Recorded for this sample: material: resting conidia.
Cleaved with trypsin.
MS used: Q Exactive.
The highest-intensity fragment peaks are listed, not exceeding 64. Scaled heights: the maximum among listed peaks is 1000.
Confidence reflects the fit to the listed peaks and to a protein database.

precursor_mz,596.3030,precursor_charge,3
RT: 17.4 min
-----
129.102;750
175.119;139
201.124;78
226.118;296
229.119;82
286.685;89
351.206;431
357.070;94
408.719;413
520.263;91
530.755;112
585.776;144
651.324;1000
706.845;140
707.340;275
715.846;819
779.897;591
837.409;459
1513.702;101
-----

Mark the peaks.
175.119 y1 +R, 286.685 y4++ +QRL, 351.206 y5++ +E, 408.719 y6++ +D, 530.755 y8++ +ED, 651.324 y10++ +LQ, 715.846 y11++ +E, 779.897 y12++ +K, 520.263 y12+++, 837.409 y13++ +D, 229.119 b2 +ID, 585.776 y9-H2O++, 706.845 y11-H2O++, 707.340 y11-NH3++, 201.124 a2

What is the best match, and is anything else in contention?
IDKELQEDDEQRLR, 99%